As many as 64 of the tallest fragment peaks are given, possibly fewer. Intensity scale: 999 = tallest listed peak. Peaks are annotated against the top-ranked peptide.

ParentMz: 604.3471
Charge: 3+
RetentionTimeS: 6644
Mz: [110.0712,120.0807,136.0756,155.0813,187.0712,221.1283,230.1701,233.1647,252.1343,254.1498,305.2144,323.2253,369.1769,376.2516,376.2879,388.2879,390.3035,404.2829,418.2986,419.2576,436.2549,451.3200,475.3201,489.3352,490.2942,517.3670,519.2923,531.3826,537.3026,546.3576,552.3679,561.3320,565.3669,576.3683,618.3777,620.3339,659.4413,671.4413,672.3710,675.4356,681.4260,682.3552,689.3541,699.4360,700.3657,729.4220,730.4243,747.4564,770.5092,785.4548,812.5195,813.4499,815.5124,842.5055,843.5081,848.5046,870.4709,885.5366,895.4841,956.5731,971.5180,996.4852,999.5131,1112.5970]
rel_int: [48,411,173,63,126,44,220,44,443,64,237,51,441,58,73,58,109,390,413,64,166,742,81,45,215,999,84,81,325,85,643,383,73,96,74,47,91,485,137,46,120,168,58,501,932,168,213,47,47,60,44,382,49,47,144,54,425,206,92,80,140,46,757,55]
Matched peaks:
m/z 700.3657: b3
m/z 999.5131: b6
m/z 451.3200: y1
m/z 552.3679: y2
m/z 699.4360: y3
m/z 870.4709: b5
m/z 120.0807: imm F
m/z 813.4499: b4
m/z 537.3026: b2
m/z 305.2144: intact tag
m/z 136.0756: imm Y
m/z 682.3552: b3-H2O
m/z 436.2549: b1
m/z 971.5180: a6
m/z 672.3710: a3
m/z 187.0712: int. GE
m/z 681.4260: y3-H2O
m/z 519.2923: b2-H2O
m/z 785.4548: a4
m/z 1112.5970: b7
m/z 812.5195: y4
Best candidate: [+304.2071]-MTYIGEIFTK[+304.2071]
Conf.: 99%
Modified residues: a TMTpro tag on the N-terminus and a TMTpro tag on K10
Molecular formula: C72[13C]14H137N13[15N]4O22S
Intensity explained: 50%
Backbone bonds with an ion: 9 of 9
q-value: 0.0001
Measured neutral mass: 1810.019 Da
Order not fixed by the main ion series: none

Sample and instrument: Species: Mus musculus. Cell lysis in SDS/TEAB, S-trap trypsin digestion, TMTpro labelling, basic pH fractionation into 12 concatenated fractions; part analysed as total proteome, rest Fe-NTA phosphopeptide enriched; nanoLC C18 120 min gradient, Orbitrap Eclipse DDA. Sample details: material: chondrocytes; extract: total protein (unenriched); fraction: 08. Peptides were generated by digestion with trypsin.